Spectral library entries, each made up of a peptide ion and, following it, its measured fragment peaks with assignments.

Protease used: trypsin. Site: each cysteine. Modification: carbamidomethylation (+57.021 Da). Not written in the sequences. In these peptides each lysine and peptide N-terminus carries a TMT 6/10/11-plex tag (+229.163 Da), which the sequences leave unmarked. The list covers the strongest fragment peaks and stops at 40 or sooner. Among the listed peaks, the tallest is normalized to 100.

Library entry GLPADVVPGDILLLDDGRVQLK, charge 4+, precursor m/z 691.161
    110.071 (23)
    111.044 (9)
    120.081 (10)
    133.086 (64)
    155.070 (7)
    177.112 (13)
    183.149 (13) [internal LP-28]
    211.144 (14) [internal LP]
    230.170 (33) [whole tag]
    248.180 (22)
    270.108 (39) [internal PGD]
    355.196 (19)
    372.280 (7) [a2]
    376.275 (41) [y1]
    383.191 (11) [internal PADV]
    400.274 (28) [b2]
    465.307 (35) [y6^2+]
    468.279 (7)
    470.186 (8)
    477.322 (9)
    491.301 (14)
    496.275 (9) [internal PGDIL]
    522.820 (18) [y7^2+]
    576.391 (12)
    580.332 (11) [y8^2+]
    590.405 (7)
    604.384 (17)
    611.337 (7)
    636.875 (14) [y9^2+]
    683.390 (100) [b5]
    693.418 (20) [y10^2+]
    703.452 (8)
    749.959 (25) [y11^2+]
    782.458 (43) [b6]
    806.499 (11) [y12^2+]
    881.525 (22) [b7]
    892.526 (10) [y14^2+]
    913.589 (11)
    941.051 (25) [y15^2+]
    966.471 (7)
Assignment confidence: 99%

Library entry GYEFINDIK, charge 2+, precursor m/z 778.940
    110.071 (8)
    120.081 (4) [F immonium]
    136.075 (6) [Y immonium]
    173.149 (4)
    175.156 (7)
    188.159 (12)
    214.981 (6)
    230.170 (92) [whole tag]
    248.180 (14)
    259.196 (6) [a1]
    287.191 (26) [b1]
    376.275 (65) [y1]
    422.259 (22) [a2]
    450.254 (22) [b2]
    489.358 (100) [y2]
    505.318 (4)
    551.301 (18) [a3]
    579.296 (66) [b3]
    588.958 (3)
    604.386 (15) [y3]
    698.369 (19) [a4]
    718.428 (23) [y4]
    726.364 (54) [b4]
    740.358 (4)
    769.930 (4) [parent-18^2+]
    770.431 (8) [parent-17^2+]
    770.921 (4)
    811.455 (10) [a5]
    831.511 (11) [y5]
    839.447 (19) [b5]
    953.492 (13) [b6]
    978.579 (12) [y6]
    1068.517 (55) [b7]
    1107.620 (6) [y7]
    1181.602 (8) [b8]
    1270.682 (4) [y8]
    1327.705 (5)
    1382.720 (6)
    1398.747 (8)
    1399.745 (20)
Assignment confidence: 99%

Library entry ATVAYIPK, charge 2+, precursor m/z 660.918
    110.072 (4)
    120.081 (10)
    136.075 (3) [Y immonium]
    142.032 (2)
    160.042 (2)
    175.118 (2)
    175.156 (3)
    178.052 (2)
    188.159 (3)
    201.122 (2) [internal TV]
    214.657 (6)
    230.170 (45) [whole tag]
    248.180 (7)
    272.159 (2) [internal TVA]
    273.212 (10) [a1]
    285.154 (2)
    301.207 (16) [b1]
    315.202 (2)
    317.203 (3)
    318.210 (2)
    358.228 (4)
    374.259 (4) [a2]
    376.275 (18) [y1]
    384.243 (2) [b2-18]
    402.254 (20) [b2]
    450.051 (2)
    457.296 (3)
    473.328 (100) [y2]
    483.312 (3) [b3-18]
    501.322 (19) [b3]
    544.364 (2) [a4]
    572.360 (39) [b4]
    586.411 (8) [y3]
    707.430 (8) [a5]
    735.423 (41) [b5]
    749.476 (5) [y4]
    820.512 (8) [y5]
    848.506 (17) [b6]
    1163.697 (3)
    1165.702 (3)
Assignment confidence: 99%